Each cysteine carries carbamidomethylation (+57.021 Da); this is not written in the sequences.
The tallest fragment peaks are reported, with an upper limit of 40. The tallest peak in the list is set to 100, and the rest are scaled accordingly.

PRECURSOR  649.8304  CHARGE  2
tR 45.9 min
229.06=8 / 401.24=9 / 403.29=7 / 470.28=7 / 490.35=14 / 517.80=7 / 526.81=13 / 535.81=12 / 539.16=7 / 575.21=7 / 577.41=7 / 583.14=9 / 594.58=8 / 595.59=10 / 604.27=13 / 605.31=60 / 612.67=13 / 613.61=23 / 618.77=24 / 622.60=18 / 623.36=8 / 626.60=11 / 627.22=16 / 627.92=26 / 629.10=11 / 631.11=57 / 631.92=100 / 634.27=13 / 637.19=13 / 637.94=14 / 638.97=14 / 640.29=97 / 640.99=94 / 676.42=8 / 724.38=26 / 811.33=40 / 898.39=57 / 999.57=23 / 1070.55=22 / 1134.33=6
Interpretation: IDATSSLDSNAAK[+6.0201]
Est. probability: 0.90
Alternatives: none
Mods: a heavy SILAC label on K13
Formula: C46[13C]6H89N15O23
Measured neutral mass: 1297.646 Da
Peak assignments: 724.38 y7; 811.33 y8; 898.39 y9; 999.57 y10; 1070.55 y11; 535.81 y11++; 229.06 b2; 401.24 b4; 575.21 b6; 526.81 y11-H2O++; 470.28 b5-H2O; 640.99 precursor-H2O++

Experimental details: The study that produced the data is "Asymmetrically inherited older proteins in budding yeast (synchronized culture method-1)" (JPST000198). Sample source (organism): Saccharomyces cerevisiae. The sample: material: daughter cells; treatment: alpha-factor synchronization; time: one cell cycle after G1 release; fraction: fraction 2. Digestion: trypsin. These spectra were measured on LTQ Orbitrap. Low-resolution MS/MS; allow 0.5 m/z on fragment masses.